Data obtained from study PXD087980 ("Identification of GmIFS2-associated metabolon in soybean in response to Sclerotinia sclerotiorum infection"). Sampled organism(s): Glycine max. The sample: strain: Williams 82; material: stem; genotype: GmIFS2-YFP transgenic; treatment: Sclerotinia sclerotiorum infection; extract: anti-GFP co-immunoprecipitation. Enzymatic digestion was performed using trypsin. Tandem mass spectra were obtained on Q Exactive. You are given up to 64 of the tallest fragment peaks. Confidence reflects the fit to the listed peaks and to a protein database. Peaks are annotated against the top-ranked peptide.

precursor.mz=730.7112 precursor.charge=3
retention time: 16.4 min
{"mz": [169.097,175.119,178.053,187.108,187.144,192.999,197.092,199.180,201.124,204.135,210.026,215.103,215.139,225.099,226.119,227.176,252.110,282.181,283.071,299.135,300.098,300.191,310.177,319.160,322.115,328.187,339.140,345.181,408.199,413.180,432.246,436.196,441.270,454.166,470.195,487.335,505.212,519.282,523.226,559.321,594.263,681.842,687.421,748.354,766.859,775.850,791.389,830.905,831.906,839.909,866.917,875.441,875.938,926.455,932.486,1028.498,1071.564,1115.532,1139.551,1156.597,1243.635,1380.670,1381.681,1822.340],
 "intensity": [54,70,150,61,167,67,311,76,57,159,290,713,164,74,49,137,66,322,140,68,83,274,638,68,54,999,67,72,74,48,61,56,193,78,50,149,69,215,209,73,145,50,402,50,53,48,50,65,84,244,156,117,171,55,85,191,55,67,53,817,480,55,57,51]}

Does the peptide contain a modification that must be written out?
Yes. What should be reported: acetylation on the N-terminus.

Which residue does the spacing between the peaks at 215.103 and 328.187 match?
The gap amounts to 113.084; the matching residue is leucine or isoleucine (L/I) at residue mass 113.084.

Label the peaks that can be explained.
487.335 = y4, 687.421 = y6, 1156.597 = y10, 1243.635 = y11, 1380.670 = y12, 791.389 = y14^2, 839.909 = y15^2, 875.441 = y16^2, 215.103 = b2, 328.187 = b3, 441.270 = b4, 1139.551 = y10-NH3, 681.842 = y12-H2O^2, 830.905 = y15-H2O^2, 866.917 = y16-NH3^2, 197.092 = b2-H2O, 310.177 = b3-H2O, 187.108 = a2, 300.191 = a3, 169.097 = int. AP, 187.144 = int. TL-CO, 199.180 = int. LI-CO, 215.139 = int. TL, 225.099 = int. HS, 226.119 = int. PQ, 227.176 = int. LI, 252.110 = int. NH, 282.181 = int. IAP, 299.135 = int. PSN, 339.140 = int. SNH, 436.196 = int. PSNH, 523.226 = int. PSNHS, 875.938 = y16^2+i, 1381.681 = y12+i

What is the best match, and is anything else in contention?
[+42.0106]-ATLIAPSNHSPQEDAEALRK 0.99

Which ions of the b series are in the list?
b2, b3 and b4.

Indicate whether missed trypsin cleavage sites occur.
1 left uncut: after R19.